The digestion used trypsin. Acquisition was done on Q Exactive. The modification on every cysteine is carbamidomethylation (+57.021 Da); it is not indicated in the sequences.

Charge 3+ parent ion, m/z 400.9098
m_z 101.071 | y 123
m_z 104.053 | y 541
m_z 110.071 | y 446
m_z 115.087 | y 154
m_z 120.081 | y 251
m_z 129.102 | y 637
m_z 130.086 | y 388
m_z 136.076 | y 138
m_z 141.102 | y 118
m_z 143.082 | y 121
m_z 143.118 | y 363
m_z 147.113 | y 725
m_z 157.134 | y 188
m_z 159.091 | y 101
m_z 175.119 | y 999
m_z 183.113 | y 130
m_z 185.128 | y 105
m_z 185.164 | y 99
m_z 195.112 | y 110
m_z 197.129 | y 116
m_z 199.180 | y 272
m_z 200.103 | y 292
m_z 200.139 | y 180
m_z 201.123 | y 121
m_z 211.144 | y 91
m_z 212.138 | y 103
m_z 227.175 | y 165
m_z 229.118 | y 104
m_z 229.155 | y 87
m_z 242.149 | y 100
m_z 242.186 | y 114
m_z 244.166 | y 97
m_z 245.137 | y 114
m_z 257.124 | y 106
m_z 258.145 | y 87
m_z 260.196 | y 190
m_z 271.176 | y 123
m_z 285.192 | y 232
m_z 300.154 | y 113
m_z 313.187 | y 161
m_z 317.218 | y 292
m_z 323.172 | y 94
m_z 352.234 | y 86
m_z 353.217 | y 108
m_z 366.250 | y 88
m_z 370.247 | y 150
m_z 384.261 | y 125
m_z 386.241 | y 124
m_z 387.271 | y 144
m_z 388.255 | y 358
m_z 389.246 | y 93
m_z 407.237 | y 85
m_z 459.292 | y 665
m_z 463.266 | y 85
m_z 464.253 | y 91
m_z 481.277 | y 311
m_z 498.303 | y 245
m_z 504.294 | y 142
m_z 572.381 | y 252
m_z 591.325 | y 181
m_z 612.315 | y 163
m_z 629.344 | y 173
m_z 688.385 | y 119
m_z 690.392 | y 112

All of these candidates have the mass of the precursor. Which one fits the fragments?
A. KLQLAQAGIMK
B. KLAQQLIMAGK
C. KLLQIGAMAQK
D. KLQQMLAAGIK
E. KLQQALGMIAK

Option D: KLQQMLAAGIK. Counting the matched b and y ions gives 3 for A, 2 for B, 2 for C, 11 for D and 4 for E.

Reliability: 99%
Ion assignments:
y(1): 147.113
y(2): 260.196
y(3): 317.218
y(4): 388.255
y(5): 459.292
y(6): 572.381
b(2): 242.186
b(3): 370.247
b(4): 498.303
b(5): 629.344
b(7)(2+): 407.237
y(1)-18: 129.102
y(1)-17: 130.086
b(3)-18: 352.234
b(3)-17: 353.217
b(4)-17: 481.277
b(5)-17: 612.315
int AAG: 200.103
int AGI: 242.149
int LAAG: 313.187
immonium Q: 101.071
immonium M: 104.053